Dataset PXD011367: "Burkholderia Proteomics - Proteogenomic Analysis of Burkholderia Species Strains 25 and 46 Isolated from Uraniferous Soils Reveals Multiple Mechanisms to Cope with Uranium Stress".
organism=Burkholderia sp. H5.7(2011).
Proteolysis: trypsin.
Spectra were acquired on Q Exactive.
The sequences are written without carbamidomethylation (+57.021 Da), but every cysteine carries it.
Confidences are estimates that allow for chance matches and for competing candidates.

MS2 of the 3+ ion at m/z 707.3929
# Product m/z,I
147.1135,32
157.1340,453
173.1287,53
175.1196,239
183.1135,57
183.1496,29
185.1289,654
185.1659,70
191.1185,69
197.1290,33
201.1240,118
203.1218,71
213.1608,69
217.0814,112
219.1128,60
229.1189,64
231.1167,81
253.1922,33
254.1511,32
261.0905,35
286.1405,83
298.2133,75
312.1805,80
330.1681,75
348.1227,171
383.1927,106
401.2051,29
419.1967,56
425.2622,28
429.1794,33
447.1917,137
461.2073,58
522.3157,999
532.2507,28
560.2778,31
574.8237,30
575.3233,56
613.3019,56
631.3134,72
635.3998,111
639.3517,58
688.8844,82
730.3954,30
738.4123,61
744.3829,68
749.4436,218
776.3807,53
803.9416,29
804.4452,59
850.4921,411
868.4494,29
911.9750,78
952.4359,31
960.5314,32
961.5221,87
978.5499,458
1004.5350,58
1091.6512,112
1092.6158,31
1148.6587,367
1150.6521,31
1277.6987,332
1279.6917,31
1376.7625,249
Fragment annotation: 175.1196: y1 | 312.1805: y2 | 425.2622: y3 | 522.3157: y4 | 635.3998: y5 | 749.4436: y6 | 850.4921: y7 | 978.5499: y8 | 1148.6587: y10 | 574.8237: y10++ | 1277.6987: y11 | 639.3517: y11++ | 1376.7625: y12 | 688.8844: y12++ | 738.4123: y13++ | 803.9416: y14++ | 911.9750: y16++ | 185.1289: b2 | 298.2133: b3 | 960.5314: y8-H2O | 961.5221: y8-NH3 | 157.1340: a2 | 173.1287: int LS-CO | 183.1135: int LS-H2O | 201.1240: int LS | 203.1218: int MV-CO | 217.0814: int SE | 229.1189: int VE | 231.1167: int MV | 261.0905: int EM | 286.1405: int VEG | 330.1681: int LSE | 348.1227: int SEM | 401.2051: int ALSE | 447.1917: int SEMV | 461.2073: int LSEM
Assignment: IALSEMVVEGIQTNIPLHR
Reliability: firm
Molecular formula: C93H158N26O28S
Monoisotopic mass: 2119.1460 Da
Bonds covered: 15 of 18
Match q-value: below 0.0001
Neutral mass: 2119.157 Da